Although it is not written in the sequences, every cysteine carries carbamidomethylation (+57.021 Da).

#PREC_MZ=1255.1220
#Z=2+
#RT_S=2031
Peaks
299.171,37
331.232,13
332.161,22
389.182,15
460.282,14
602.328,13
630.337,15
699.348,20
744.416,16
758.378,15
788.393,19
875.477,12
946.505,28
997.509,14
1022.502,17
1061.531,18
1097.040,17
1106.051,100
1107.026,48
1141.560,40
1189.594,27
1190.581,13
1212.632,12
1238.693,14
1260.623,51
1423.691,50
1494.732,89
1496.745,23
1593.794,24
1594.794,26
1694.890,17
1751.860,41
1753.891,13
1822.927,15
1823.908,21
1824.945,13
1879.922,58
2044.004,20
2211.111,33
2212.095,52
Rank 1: NIAPAYGAGTVAYAQDAMNGLELAK
Estimated confidence: 0.99
Modifications: none | Calculated mass: 2508.2319 Da | Error: -1.0 ppm | Intensity explained: 74% | Cleavages seen: 16 of 24 | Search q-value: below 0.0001 | Source protein: Methionine synthase (metH, Q1DAW7) | Residues: 806-830 | Precursor neutral mass: 2508.229 Da | Order taken from the database: N1-I2, P4-Y6, G9-T10, N19-L21, L23-K25
Peaks accounted for: b3+ (299.17) | y3+ (331.23) | PAY internal (332.16) | PAYG internal (389.18) | y4+ (460.28) | a6+ (602.33) | b6+ (630.34) | y7+ (744.42) | b8+ (758.38) | y15-H2O++ (788.39) | y8+ (875.48) | y9+ (946.51) | b11-H2O+ (997.51) | y10+ (1061.53) | y22-H2O++ (1097.04) | y22++ (1106.05) | y23++ (1141.56) | y11+ (1189.59) | y12+ (1260.62) | y13+ (1423.69) | y14+ (1494.73) | y15+ (1593.79) | y15+ M+1 (1594.79) | y17+ (1751.86) | y18+ (1822.93) | y19+ (1879.92) | y22+ (2211.11)

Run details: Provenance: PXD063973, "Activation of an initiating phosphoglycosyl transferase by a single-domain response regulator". Sample origin: Myxococcus xanthus DK 1622. Sample details: strain: DK1622 background; material: cells. Proteolytic enzyme: trypsin. Acquisition details: instrument Orbitrap Exploris 480, fragmentation HCD.